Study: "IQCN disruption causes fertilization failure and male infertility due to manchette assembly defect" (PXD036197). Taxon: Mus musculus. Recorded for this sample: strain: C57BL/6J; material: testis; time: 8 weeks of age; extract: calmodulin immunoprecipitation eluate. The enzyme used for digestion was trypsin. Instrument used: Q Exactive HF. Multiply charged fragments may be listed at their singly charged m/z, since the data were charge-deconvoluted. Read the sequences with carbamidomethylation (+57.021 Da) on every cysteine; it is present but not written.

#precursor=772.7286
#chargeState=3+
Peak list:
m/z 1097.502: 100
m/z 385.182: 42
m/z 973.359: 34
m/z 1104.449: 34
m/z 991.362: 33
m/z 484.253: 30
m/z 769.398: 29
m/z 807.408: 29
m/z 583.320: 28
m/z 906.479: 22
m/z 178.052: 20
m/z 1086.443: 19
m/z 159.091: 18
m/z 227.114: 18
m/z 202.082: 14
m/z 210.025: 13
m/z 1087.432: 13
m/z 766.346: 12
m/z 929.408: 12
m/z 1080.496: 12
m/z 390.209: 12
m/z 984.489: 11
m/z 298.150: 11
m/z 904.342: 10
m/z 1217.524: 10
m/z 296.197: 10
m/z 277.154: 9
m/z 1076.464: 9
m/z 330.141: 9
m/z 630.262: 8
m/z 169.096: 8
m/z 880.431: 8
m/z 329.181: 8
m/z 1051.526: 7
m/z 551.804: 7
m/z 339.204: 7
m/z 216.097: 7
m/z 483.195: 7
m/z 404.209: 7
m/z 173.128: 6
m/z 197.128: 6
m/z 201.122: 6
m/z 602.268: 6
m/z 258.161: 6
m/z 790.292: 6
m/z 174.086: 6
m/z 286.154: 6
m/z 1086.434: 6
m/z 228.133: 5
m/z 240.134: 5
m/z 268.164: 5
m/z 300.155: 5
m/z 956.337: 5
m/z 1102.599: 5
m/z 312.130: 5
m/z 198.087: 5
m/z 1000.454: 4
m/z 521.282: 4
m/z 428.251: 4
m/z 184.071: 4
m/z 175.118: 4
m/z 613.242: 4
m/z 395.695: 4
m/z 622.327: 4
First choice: LGHNVTNAVITVPAYFNDSQR
Probability correct: 0.99
PTMs: none
Chemical formula: C102H158N30O32
Calculated monoisotopic mass: 2315.1658 Da
Backbone bonds with an ion: 10 of 20
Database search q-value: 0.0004
Stretches of unproven order: L1-V5, N7-A8, I10-V12, F16-D18, S19-Q20
Fragment ions:
1097.502 → y(9)
807.408 → b(8)
906.479 → b(9)
766.346 → y(6)
929.408 → y(7)
390.209 → y(3)
551.804 → b(11)-H2O 2+
404.209 → b(8) 2+
286.154 → y(2)-NH3
268.164 → VPA internal
1102.599 → b(11)-H2O
1000.454 → y(8)
521.282 → b(5)
175.118 → y(1)
395.695 → b(8)-NH3 2+
622.327 → b(6)